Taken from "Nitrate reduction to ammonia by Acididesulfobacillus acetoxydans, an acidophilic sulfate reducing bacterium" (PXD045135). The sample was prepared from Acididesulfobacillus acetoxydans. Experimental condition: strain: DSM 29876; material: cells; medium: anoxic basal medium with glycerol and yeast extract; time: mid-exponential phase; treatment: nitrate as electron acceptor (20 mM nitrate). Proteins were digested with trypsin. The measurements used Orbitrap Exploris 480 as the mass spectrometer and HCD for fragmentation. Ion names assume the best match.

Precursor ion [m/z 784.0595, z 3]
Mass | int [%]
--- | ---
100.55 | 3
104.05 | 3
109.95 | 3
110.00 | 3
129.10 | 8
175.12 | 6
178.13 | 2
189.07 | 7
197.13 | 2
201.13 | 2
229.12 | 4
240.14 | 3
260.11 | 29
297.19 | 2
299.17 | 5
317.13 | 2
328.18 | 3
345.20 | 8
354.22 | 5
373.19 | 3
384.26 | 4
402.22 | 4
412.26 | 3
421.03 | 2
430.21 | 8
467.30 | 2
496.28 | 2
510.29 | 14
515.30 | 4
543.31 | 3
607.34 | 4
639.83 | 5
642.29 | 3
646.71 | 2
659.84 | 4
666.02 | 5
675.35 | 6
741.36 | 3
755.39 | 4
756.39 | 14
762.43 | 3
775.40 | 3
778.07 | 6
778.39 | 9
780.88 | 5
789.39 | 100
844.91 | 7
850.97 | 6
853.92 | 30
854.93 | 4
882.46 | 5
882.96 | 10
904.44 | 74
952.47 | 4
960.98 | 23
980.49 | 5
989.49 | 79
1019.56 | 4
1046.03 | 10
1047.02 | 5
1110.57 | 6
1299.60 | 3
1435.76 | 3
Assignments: {"imm(M)": 104.05, "y1": 175.12, "b2": 189.07, "b3": 260.11, "internal-GALG": 299.17, "a4": 345.20, "b4": 373.19, "a5": 402.22, "b5": 430.21, "y10++": 510.29, "a6": 515.30, "b6": 543.31, "y13++": 639.83, "y14++": 675.35, "precursor-H2O+++": 778.07, "precursor-NH3+++": 778.39, "y16-NH3++": 780.88, "y16++": 789.39, "y17-H2O++": 844.91, "y17++": 853.92, "y18++": 904.44, "y19-NH3++": 952.47, "y19++": 960.98, "y20-H2O++": 980.49, "y20++": 989.49, "y10": 1019.56, "y21++": 1046.03}
Peptide: MGALGLTEPMAGSDASGTRTTAVR 90%
Calculated mass: 2349.1417 Da
Precursor error: +6.4 ppm
Matched intensity: 76%
Backbone bonds with an ion: 11 of 23
Protein: Acyl-CoA dehydrogenase (DEACI_1119, A0A8S0XAY4)
Position in protein: 120-143